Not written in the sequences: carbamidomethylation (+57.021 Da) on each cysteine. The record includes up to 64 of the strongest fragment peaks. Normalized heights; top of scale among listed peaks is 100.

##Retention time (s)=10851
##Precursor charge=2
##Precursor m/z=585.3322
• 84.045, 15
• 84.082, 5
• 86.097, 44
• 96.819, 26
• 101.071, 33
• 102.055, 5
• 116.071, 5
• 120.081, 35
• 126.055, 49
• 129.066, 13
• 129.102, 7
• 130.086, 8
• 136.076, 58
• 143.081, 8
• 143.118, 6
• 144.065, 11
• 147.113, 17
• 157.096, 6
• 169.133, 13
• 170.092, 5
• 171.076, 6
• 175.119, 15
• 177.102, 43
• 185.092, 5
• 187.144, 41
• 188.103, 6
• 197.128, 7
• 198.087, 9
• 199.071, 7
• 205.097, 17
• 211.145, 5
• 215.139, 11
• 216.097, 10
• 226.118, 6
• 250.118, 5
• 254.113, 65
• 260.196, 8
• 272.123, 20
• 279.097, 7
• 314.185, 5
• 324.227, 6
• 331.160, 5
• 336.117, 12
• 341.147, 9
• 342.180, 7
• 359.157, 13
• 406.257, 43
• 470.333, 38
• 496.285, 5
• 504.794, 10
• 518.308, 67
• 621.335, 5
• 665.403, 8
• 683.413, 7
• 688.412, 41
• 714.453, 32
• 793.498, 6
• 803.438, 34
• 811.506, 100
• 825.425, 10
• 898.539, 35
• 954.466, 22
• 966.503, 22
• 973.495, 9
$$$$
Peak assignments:
84.05	Imm-Q-NH3
84.08	Imm-K-NH3
86.10	Imm-L/I
101.07	Imm-Q
116.07	a1
120.08	Imm-F
129.10	y1-H2O
130.09	y1-NH3
144.07	b1
147.11	y1
157.10	internal SP-CO
185.09	internal SP
188.10	internal QS-CO
198.09	internal QS-H2O
211.15	internal PL
216.10	internal QS
254.11	b2-H2O
260.20	y2
272.12	b2
324.23	internal PLL
331.16	a3
341.15	b3-H2O
342.18	internal PPF
359.16	b3
406.26	y7^2
470.33	y4
504.79	y9-H2O^2
665.40	internal PPFPLL
714.45	y6
811.51	y7
898.54	y8
Interpretation: [Acetyl]-TQSPPFPLLK (near certain, 99%)
PTMs: acetylation on the N-terminus
Precursor mass error: +0.5 ppm
Share of listed intensity explained: 51%
Bonds covered: 7 of 9
Observed mass: 1168.650 Da
Residues the ladder does not order: P5-F6, P7-L8
Probable co-eluting peptide: GFYDGLPFVR, 2+, precursor 585.80. Ions: y1 175.12, b2 205.10, y4 518.31, y6 688.41, y7 803.44, y8 966.50

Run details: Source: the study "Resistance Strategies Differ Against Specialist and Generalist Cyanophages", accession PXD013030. Experimental condition: organism: Synechococcus; treatment: cyanophage infection. The digesting enzyme was trypsin. The spectra come from Q Exactive, and fragmentation was by HCD.